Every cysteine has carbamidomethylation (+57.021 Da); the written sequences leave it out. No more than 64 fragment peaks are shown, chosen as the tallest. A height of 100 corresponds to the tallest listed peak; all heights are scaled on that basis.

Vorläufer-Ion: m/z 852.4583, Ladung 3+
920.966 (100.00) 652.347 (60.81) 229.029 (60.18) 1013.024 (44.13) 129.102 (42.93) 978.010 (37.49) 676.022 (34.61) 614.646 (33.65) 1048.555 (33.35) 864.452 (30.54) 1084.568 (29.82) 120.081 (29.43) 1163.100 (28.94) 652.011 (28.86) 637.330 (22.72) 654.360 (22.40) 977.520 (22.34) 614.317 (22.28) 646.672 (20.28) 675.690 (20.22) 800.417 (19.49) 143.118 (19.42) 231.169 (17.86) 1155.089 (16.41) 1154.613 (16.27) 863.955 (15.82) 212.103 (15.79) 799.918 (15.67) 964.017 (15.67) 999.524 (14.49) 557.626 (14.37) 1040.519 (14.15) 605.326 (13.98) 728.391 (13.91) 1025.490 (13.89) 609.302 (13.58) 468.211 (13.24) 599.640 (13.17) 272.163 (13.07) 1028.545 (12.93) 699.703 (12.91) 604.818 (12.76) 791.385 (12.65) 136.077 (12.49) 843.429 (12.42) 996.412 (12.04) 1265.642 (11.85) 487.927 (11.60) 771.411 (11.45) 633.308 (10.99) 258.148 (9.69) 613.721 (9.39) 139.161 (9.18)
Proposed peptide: KTKEQASHLGGAVFSGAGNIAAATGLV
Reliability: fairly confident
PTMs: none
Precursor error: +1.1 ppm
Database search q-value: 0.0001
Neutral mass: 2554.353 Da
Order taken from the database: K1-A12, F14-S15, A17-G18, A23-G25, L26-V27
Ion assignments:
920.966 (100.00)[b19²⁺] 652.347 (60.81)[unknown] 229.029 (60.18)[unknown] 1013.024 (44.13)[b21²⁺] 129.102 (42.93)[unknown] 978.010 (37.49)[unknown] 676.022 (34.61)[unknown] 614.646 (33.65)[unknown] 1048.555 (33.35)[b22²⁺] 864.452 (30.54)[b18²⁺ isotope] 1084.568 (29.82)[y13-NH3] 120.081 (29.43)[Imm-F] 1163.100 (28.94)[b25²⁺] 652.011 (28.86)[unknown] 637.330 (22.72)[unknown] 654.360 (22.40)[b13²⁺] 977.520 (22.34)[b20²⁺] 614.317 (22.28)[unknown] 646.672 (20.28)[unknown] 675.690 (20.22)[unknown] 800.417 (19.49)[b16²⁺ isotope] 143.118 (19.42)[unknown] 231.169 (17.86)[y2] 1155.089 (16.41)[y25-NH3²⁺] 1154.613 (16.27)[y25-H2O²⁺] 863.955 (15.82)[b18²⁺] 212.103 (15.79)[unknown] 799.918 (15.67)[b16²⁺] 964.017 (15.67)[unknown] 999.524 (14.49)[unknown] 557.626 (14.37)[unknown] 1040.519 (14.15)[unknown] 605.326 (13.98)[unknown] 728.391 (13.91)[unknown] 1025.490 (13.89)[unknown] 609.302 (13.58)[unknown] 468.211 (13.24)[unknown] 599.640 (13.17)[unknown] 272.163 (13.07)[unknown] 1028.545 (12.93)[unknown] 699.703 (12.91)[unknown] 604.818 (12.76)[b12²⁺] 791.385 (12.65)[unknown] 136.077 (12.49)[unknown] 843.429 (12.42)[unknown] 996.412 (12.04)[unknown] 1265.642 (11.85)[unknown] 487.927 (11.60)[unknown] 771.411 (11.45)[b15²⁺] 633.308 (10.99)[unknown] 258.148 (9.69)[unknown] 613.721 (9.39)[unknown] 139.161 (9.18)[unknown]

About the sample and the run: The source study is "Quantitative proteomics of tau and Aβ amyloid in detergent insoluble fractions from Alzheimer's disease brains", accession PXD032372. In terms of species, the sample is from Homo sapiens. Recorded for this sample: material: frontal cortex; clinical group: Alzheimer's disease. The sample was digested using Lys-N. Tandem mass spectra were obtained on Orbitrap Eclipse by means of HCD fragmentation.